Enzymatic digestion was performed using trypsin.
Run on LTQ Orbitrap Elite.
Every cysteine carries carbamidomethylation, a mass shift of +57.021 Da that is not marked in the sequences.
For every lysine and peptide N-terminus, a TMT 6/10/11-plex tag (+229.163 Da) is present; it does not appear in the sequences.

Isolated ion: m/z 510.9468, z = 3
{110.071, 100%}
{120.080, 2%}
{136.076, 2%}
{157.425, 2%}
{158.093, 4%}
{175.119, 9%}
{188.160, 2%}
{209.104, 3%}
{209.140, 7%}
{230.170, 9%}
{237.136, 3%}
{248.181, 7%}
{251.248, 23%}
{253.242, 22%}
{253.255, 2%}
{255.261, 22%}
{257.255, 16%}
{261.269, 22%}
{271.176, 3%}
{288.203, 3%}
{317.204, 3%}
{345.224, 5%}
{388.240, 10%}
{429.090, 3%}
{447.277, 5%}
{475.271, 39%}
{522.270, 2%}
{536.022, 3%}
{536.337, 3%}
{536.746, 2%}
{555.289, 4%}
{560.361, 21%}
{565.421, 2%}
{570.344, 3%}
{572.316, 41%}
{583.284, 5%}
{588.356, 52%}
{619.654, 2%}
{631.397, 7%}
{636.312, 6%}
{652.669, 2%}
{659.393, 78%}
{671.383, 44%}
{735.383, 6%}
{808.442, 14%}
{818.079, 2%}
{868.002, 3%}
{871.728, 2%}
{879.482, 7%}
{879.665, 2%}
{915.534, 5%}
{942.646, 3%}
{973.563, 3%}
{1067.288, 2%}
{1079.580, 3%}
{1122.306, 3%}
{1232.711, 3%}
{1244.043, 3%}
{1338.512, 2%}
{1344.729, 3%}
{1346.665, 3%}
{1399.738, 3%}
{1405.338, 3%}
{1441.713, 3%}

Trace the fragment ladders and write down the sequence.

Precursor (3+) at m/z 510.9468: neutral mass 1529.819 Da.

Series: y; read from: C-terminus; start: water plus a proton (19.018):
y1 175.119: +156.101 = R
y2 288.203: +113.084 = L/I
y4 522.270: +234.067 = a mass that would fit M(+15.99) + S
y5 636.312: +114.042 = N
y6 735.383: +99.071 = V
Step from the last y ion to MH+: 795.44 = unidentified residues

Beginning at a proton (1.007), read the b ions from the N-terminus:
b1 317.204: +316.197 = S with the terminal +229.16
b2 388.240: +71.036 = A
b3 475.271: +87.031 = S
b4 588.356: +113.085 = L/I
b5 659.393: +71.037 = A

The complement of y 735.383 lies 137.06 from b 659.393: H

These singly charged ions give only part of the sequence: SASLAHVN{234.067}LR. L stands for leucine or isoleucine, which have the same mass.

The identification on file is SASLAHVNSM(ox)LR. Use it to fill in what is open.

- SM(ox): calculated 234.067, observed 234.067
The peptide's calculated mass is 1529.819 Da.

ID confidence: almost certain
Peak identities:
110.07 imm H
659.39 b5
588.36 b4
671.38 y6-64
572.32 y5-64
475.27 b3
560.36 a4
808.44 y7-64
388.24 b2
230.17 tag ion
175.12 y1
879.48 y8-64
631.40 a5
209.14 internal-HV-28
636.31 y5
735.38 y6
447.28 a3
158.09 y1-17
271.18 y2-17
570.34 b4-18
288.20 y2
209.10 internal-AH
317.20 b1
237.14 internal-HV
522.27 y4